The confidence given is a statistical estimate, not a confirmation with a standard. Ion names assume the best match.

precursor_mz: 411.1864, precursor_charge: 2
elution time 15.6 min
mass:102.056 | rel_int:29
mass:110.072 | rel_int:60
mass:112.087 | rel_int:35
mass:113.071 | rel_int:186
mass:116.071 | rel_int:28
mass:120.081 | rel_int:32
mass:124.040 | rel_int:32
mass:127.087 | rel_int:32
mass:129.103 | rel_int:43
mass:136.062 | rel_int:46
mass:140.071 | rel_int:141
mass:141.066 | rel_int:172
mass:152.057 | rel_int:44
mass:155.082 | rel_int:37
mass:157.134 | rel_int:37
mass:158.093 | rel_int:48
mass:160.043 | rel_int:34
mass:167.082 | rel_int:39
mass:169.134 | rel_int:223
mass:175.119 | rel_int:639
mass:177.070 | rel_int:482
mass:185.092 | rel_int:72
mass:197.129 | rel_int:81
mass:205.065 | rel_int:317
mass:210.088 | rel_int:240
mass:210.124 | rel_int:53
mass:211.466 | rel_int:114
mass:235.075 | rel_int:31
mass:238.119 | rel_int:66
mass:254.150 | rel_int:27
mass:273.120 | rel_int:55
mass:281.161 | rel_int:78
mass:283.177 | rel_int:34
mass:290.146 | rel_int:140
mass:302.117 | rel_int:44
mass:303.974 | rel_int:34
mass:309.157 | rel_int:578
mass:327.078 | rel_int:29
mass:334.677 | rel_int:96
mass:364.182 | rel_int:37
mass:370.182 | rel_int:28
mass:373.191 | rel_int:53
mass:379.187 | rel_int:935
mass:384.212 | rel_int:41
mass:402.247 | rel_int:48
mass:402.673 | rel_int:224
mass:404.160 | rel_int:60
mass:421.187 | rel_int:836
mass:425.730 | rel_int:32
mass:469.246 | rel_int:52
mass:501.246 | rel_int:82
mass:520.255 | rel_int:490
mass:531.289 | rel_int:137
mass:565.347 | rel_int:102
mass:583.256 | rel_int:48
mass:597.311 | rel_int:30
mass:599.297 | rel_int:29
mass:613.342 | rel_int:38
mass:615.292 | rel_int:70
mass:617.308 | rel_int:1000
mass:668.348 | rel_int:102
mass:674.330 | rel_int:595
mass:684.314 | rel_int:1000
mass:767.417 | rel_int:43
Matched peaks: y1 +R 175.119, y2 +D 290.146, y3 +M 421.187, y4 +V 520.255, y5 +P 617.308, y5++ 309.157, y6 +G 674.330, b2 +M[+15.9949]G 205.065, b3 +P 302.117, y1-NH3 158.093, y2-NH3 273.120, y3-NH3 404.160, y5-H2O 599.297, b2-CH4SO 141.066, b3-CH4SO 238.119, b6-CH4SO 583.256, a2 177.070, precursor-CH4SO++ 379.187, precursor-NH3++ 402.673, int(GP-CO) 127.087, int(GP) 155.082, int(PV-CO) 169.134, int(PV) 197.129, int(GPV) 254.150, Imm-R-NH3 112.087
Candidates, best first:
  M[+15.9949]GPVMDR: 0.99
Elemental formula: C32H56N10O11S2
Precursor error: +1.3 ppm
Matched intensity: 68%
Protein match: Heterogeneous nuclear ribonucleoprotein M (Hnrnpm, Q9D0E1)
Position in protein: 543-549
Measured neutral mass: 820.358 Da
Order taken from the database: none
Likely co-fragmented peptide: ETSM[+15.9949]VHELNR/3 at m/z 411.20, with y3 402.247, y4 531.289, y5 668.348, y6 767.417

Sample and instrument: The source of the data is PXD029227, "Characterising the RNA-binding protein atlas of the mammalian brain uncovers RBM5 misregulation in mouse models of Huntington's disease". The sample is from Mus musculus. Recorded for this sample: material: brain hemisphere dissociated cells; genotype: wild type (R6/2 littermate); treatment: UV cross-linked (254 nm); extract: oligo(dT) pull-down of RNA-bound peptides; method: Q Exactive HF, C18 nanoLC, DDA. The peptides come from proteins digested with trypsin. Dissociation method: HCD.